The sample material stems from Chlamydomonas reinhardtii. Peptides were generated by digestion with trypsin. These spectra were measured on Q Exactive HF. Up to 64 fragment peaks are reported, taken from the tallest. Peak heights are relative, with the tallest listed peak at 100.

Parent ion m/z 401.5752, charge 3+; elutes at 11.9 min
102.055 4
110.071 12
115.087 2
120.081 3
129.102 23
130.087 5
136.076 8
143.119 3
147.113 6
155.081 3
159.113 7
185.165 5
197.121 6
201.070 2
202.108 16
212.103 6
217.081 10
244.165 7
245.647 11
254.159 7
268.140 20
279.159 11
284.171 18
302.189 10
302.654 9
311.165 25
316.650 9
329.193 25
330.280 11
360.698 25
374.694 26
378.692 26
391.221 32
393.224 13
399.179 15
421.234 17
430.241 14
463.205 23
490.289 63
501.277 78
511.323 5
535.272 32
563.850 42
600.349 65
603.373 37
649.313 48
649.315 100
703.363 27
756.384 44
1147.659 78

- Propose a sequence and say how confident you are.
  RPHVLVATPGR
Match probability: 0.99
Also possible: -

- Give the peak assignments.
  501.277 (y5+), 600.349 (y6+), 490.289 (b4+), 603.373 (b5+), 391.221 (b3+), 329.193 (y3+), 430.241 (y4+), 110.071 (imm H), 245.647 (b4++), 302.189 (b5++), 254.159 (b2+)

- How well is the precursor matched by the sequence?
  m/z (calc) = 401.5754; error = -0.5 ppm.

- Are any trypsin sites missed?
  Zero missed sites.

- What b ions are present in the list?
  b2, b3, b4 and b5.

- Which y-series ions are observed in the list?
  y3, y4, y5 and y6.